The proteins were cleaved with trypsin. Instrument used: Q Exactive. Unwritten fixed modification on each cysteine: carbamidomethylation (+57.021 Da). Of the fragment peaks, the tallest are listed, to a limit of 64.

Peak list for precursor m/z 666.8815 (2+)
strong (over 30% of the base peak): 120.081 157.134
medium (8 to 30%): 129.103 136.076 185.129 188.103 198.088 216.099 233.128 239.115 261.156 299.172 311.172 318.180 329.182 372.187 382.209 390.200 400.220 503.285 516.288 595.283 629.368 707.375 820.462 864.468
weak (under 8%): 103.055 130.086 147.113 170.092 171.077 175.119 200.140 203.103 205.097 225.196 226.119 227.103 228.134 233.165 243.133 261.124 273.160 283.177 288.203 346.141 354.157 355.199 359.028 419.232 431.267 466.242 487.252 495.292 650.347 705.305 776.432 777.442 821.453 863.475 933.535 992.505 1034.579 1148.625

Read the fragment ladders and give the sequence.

Precursor: m/z 666.8815; charge: 2+; neutral mass: 1331.748 Da.

Series: y; read from: C-terminus; start: water plus a proton (19.018):
y1 147.113: +128.095 = K
y2 261.156: +114.043 = N
y3 390.200: +129.044 = E
y4 503.285: +113.085 = L/I
y5 650.347: +147.062 = F
y6 707.375: +57.028 = G
y7 820.462: +113.087 = L/I
y8 933.535: +113.073 = L/I
y9 1034.579: +101.044 = T
y10 1148.625: +114.046 = N
What remains between the final y ion and the whole peptide (MH+)? 184.13 = a gap, perhaps A + L/I

From the N-terminus, the b series, with one proton (1.007) as its origin:
b2 185.129: +184.122 = a gap, perhaps A + L/I
b3 299.172: +114.043 = N
b4 400.220: +101.048 = T

Putting the steps together: [184.122]NTLLGFLENK. This is not a full sequence. Read L as L or I.

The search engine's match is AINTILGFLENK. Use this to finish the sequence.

- AI: calculated 184.121, observed 184.122
Calculated mass 1331.745 Da; observed 1331.748 Da.

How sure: 99%
Ion assignments:
mz,ion
120.081,immonium F
129.103,y1-H2O+
130.086,y1-NH3+
147.113,y1+
157.134,a2+
185.129,b2+
188.103,internal-NT-CO
198.088,internal-NT-H2O
200.140,internal-IN-CO
205.097,internal-GF
216.099,internal-NT
228.134,internal-IN
243.133,internal-LE
261.156,y2+
299.172,b3+
311.172,internal-INT-H2O
318.180,internal-LGF
329.182,internal-INT
372.187,y3-H2O+
382.209,b4-H2O+
390.200,y3+
400.220,b4+
431.267,internal-ILGF
495.292,b5-H2O+
503.285,y4+
650.347,y5+
707.375,y6+
820.462,y7+
933.535,y8+
1034.579,y9+
1148.625,y10+